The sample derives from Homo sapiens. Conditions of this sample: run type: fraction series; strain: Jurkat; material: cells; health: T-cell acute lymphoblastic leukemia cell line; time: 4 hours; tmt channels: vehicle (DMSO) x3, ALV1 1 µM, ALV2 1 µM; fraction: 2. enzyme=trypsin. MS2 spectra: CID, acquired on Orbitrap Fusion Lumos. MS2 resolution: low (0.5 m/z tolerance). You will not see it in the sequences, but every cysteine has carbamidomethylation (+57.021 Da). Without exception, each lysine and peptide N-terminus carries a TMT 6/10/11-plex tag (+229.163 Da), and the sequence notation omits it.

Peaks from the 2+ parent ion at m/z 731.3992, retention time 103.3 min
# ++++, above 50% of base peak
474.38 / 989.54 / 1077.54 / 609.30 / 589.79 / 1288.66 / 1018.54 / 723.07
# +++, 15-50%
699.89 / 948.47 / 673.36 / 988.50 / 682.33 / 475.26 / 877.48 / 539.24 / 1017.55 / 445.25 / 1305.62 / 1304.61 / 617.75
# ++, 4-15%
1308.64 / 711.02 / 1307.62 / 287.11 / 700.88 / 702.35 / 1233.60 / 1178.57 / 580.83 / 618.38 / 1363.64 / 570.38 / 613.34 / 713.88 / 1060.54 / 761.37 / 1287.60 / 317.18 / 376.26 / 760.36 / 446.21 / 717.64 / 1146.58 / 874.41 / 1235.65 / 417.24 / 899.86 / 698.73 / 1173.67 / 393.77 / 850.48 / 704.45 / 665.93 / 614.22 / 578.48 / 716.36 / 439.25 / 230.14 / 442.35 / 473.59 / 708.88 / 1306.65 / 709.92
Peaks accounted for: 474.38 [y(4)], 702.35 [y(6)], 1017.55 [y(9)], 317.18 [b(1)], 445.25 [b(2)], 613.34 [b(4)], 760.36 [b(5)], 988.50 [b(7)], 1287.60 [b(10)], 417.24 [a(2)], 475.26 [y(4) isotope]
Likeliest peptide: SQPAFLDAIDR (0.99)
Monoisotopic mass: 1460.7826 Da | Error: +0.8 ppm | Matched intensity: 21% | Cleavages seen: 6 of 10 | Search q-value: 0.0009 | Protein: Cyclic AMP-dependent transcription factor ATF-6 beta (ATF6B, Q99941) | Location: 577-587 | Organism: Homo sapiens